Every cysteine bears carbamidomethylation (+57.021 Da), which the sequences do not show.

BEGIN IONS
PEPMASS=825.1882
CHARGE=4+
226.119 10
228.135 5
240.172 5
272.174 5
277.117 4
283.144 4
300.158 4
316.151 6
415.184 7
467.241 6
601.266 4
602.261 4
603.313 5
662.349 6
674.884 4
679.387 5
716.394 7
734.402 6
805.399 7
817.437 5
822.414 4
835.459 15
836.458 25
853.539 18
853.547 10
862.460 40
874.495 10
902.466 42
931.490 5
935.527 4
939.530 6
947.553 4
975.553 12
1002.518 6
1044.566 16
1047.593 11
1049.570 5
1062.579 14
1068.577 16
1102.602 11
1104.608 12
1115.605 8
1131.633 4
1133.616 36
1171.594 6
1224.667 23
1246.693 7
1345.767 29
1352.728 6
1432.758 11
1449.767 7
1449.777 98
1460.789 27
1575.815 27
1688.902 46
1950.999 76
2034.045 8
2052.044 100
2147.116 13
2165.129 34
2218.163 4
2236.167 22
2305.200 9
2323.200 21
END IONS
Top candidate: FYRPLGQISALTFDLDDTLYDNRPVIVR
Confidence: 0.99
Other possibilities: n/a
Mods: none | Precursor error: +1.3 ppm | Bonds covered: 15 of 27 | Observed mass: 3296.724 Da
Fragment assignments: 283.144 = a2 | 467.241 = b3 | 716.394 = b6-H2O | 734.402 = b6 | 853.539 = y7 | 862.460 = b7 | 902.466 = y15^2+ | 947.553 = a8 | 975.553 = b8 | 1044.566 = b9-H2O | 1062.579 = b9 | 1115.605 = b10-H2O | 1131.633 = y9 | 1133.616 = b10 | 1246.693 = b11 | 1345.767 = y11 | 1460.789 = y12 | 1575.815 = y13 | 1688.902 = y14 | 1950.999 = y16 | 2034.045 = y17-H2O | 2052.044 = y17 | 2147.116 = y18-H2O | 2165.129 = y18 | 2218.163 = y19-H2O | 2236.167 = y19 | 2305.200 = y20-H2O | 2323.200 = y20

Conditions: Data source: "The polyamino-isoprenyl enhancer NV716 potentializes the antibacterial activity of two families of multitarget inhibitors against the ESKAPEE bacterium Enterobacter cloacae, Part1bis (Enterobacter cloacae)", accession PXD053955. The biological material was derived from Enterobacter cloacae. Experimental condition: strain: ATCC 23355; material: cell lysate; extract: streptavidin enrichment of click-labelled proteins. Peptides were produced with trypsin as the protease. The data come from Q Exactive Plus. Peaks come from MaxQuant's processed lists, in which most multiply charged fragments are given as 1+.